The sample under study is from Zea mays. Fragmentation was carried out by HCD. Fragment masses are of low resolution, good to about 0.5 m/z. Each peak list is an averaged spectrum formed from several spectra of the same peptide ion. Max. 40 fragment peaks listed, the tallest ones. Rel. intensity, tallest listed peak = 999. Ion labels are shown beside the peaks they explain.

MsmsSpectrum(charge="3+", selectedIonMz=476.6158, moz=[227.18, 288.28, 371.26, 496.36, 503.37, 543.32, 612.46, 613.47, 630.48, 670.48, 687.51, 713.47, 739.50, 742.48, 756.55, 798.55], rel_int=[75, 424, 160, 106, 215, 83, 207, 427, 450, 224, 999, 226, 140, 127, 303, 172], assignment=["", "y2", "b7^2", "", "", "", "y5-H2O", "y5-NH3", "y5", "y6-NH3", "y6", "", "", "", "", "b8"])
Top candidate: REVVGLSGQTLLR
Confidence: 0.90
Runners-up: none close
Mods: none
Theoretical neutral mass: 1426.8256 Da
Cleavages seen: 3 of 12
Order not fixed by the main ion series: R1-S7, Q9-L11, L12-R13